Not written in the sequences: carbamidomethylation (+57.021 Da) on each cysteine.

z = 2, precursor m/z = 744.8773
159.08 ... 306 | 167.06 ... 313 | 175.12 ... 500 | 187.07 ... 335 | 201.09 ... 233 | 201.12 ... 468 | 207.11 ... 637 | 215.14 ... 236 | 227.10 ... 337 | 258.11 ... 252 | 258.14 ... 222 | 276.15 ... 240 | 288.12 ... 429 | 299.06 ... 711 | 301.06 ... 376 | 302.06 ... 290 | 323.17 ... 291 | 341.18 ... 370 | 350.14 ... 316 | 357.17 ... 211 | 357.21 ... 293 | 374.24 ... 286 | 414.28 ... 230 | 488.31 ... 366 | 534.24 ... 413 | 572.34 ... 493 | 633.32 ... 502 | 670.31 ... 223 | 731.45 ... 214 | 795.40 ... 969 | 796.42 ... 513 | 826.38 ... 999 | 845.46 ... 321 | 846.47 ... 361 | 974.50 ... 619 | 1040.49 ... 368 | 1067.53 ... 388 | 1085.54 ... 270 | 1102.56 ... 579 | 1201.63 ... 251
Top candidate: EGTVQEVLVEEEK
Assignment confidence: near certain, 99%
Modifications: none
Calculated monoisotopic mass: 1487.7355 Da
From protein: tRNA-2-methylthio-N(6)-dimethylallyladenosine synthase (miaB, O66638)
Termini: one end was not made by the enzyme
Peak identities:
159.08 ... 306 (a2) | 167.06 ... 313 (unknown) | 175.12 ... 500 (unknown) | 187.07 ... 335 (b2) | 201.09 ... 233 (unknown) | 201.12 ... 468 (unknown) | 207.11 ... 637 (unknown) | 215.14 ... 236 (unknown) | 227.10 ... 337 (unknown) | 258.11 ... 252 (unknown) | 258.14 ... 222 (y2-H2O) | 276.15 ... 240 (y2) | 288.12 ... 429 (b3) | 299.06 ... 711 (unknown) | 301.06 ... 376 (unknown) | 302.06 ... 290 (unknown) | 323.17 ... 291 (unknown) | 341.18 ... 370 (unknown) | 350.14 ... 316 (unknown) | 357.17 ... 211 (int. VQE) | 357.21 ... 293 (unknown) | 374.24 ... 286 (unknown) | 414.28 ... 230 (unknown) | 488.31 ... 366 (unknown) | 534.24 ... 413 (y4) | 572.34 ... 493 (unknown) | 633.32 ... 502 (y5) | 670.31 ... 223 (unknown) | 731.45 ... 214 (unknown) | 795.40 ... 969 (unknown) | 796.42 ... 513 (unknown) | 826.38 ... 999 (unknown) | 845.46 ... 321 (y7) | 846.47 ... 361 (unknown) | 974.50 ... 619 (y8) | 1040.49 ... 368 (unknown) | 1067.53 ... 388 (b10-NH3) | 1085.54 ... 270 (y9-NH3) | 1102.56 ... 579 (y9) | 1201.63 ... 251 (y10)

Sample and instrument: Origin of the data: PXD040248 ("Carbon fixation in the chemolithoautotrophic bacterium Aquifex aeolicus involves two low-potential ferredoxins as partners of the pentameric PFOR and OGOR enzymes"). Organism: Aquifex aeolicus. Sample details: strain: VF5; material: cells; medium: SME mineral medium with thiosulfate under H2/CO2; time: late exponential phase; extract: total protein extract (5% SDS), S-Trap digestion. Cleavage enzyme: trypsin. The spectra come from Q Exactive, and fragmentation was by HCD.